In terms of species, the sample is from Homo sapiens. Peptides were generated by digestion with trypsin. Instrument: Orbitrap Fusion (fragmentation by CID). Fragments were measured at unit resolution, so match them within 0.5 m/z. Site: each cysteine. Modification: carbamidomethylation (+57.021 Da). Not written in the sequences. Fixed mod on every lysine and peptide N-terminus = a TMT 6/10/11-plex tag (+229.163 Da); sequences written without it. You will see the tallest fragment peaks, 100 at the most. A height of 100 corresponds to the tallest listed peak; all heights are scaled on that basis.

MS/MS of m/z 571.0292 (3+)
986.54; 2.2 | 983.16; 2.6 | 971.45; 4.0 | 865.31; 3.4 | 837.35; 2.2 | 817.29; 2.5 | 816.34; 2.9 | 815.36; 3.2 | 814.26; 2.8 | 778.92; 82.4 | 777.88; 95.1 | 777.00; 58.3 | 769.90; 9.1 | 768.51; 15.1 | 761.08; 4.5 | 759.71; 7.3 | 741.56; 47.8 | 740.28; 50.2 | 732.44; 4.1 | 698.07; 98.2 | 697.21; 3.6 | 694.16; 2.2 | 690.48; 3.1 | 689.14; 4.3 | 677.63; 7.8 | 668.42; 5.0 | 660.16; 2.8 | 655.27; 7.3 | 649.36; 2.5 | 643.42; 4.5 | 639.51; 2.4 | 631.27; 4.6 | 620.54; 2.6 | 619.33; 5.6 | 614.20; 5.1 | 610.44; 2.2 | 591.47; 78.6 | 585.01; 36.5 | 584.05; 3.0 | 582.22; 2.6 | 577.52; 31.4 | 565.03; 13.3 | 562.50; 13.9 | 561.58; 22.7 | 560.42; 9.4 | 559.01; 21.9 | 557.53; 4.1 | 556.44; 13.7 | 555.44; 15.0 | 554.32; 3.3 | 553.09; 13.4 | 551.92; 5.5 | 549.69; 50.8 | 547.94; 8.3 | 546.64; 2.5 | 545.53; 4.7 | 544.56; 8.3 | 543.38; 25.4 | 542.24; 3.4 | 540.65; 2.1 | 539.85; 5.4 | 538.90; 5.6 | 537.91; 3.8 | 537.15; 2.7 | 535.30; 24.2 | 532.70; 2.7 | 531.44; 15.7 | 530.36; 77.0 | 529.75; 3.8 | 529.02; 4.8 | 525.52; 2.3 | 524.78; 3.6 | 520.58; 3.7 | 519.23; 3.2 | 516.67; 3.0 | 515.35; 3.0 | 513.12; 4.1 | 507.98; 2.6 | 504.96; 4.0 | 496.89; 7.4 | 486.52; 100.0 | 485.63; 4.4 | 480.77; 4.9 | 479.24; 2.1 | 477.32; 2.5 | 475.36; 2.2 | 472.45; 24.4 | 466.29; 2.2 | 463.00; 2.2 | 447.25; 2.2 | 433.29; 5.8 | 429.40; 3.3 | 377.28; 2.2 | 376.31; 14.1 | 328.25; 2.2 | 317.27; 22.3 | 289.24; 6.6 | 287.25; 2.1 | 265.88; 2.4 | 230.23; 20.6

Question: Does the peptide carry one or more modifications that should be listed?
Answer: Nope.

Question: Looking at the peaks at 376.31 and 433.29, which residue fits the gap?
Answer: Difference 56.98, in line with glycine (G) (residue mass 57.02).

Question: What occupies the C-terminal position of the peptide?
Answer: Lysine, K.

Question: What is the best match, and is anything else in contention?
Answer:
  SPEAKPLPGK | 0.99

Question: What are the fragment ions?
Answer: 289.24 [a1], 317.27 [b1], 376.31 [y1], 377.28 [y1 isotope], 433.29 [y2], 486.52 [b5 2+], 515.35 [a3], 530.36 [y3], 531.44 [y3 isotope], 535.30 [b6 2+], 543.38 [b3], 544.56 [b3 isotope], 549.69 [y6 2+], 565.03 [p-H2O 3+], 585.01 [y7 2+], 591.47 [b7 2+], 643.42 [y4], 698.07 [y9 2+]